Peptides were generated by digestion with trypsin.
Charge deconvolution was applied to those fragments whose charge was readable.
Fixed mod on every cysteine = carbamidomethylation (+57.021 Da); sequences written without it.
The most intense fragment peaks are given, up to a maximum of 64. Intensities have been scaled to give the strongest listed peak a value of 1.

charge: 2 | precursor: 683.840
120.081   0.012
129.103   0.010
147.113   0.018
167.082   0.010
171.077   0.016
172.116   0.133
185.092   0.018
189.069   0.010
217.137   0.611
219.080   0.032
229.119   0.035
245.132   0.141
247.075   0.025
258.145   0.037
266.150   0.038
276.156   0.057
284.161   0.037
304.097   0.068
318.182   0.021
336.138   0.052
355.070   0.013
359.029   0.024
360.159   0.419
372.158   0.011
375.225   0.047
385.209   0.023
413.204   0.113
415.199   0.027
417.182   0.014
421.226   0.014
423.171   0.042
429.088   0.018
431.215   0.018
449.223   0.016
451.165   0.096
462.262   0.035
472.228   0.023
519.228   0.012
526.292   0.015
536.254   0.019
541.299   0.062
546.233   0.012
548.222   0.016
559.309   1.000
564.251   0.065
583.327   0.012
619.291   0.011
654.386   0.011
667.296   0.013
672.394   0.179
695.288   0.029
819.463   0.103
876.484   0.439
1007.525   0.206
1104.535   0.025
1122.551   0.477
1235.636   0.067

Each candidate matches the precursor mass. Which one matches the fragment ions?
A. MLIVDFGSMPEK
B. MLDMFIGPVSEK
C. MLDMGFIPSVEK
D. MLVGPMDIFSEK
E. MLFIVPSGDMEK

The answer is C, MLDMGFIPSVEK.

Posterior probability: 99%
Matched peaks: y5 559.309, a2 217.137, y10 1122.551, y8 876.484, b3 360.159, y9 1007.525, y6 672.394, b2 245.132, internal-PSVE 413.204, y7 819.463, internal-DMGF 451.165, internal-DMG 304.097, y11 1235.636, y5-H2O 541.299, y2 276.156, internal-MGF 336.138, y3 375.225, internal-PSV-H2O 266.150, y2-H2O 258.145, internal-PSV 284.161, y4 462.262, internal-LD 229.119, internal-DM-CO 219.080, b6 695.288, y10-H2O 1104.535, internal-DM 247.075, internal-GFI 318.182, internal-PS 185.092, y1 147.113, b5 548.222, internal-MGFI 449.223, internal-LDMG 417.182, a6 667.296, F immonium 120.081, y6-H2O 654.386, internal-MG 189.069, internal-PS-H2O 167.082, y1-H2O 129.103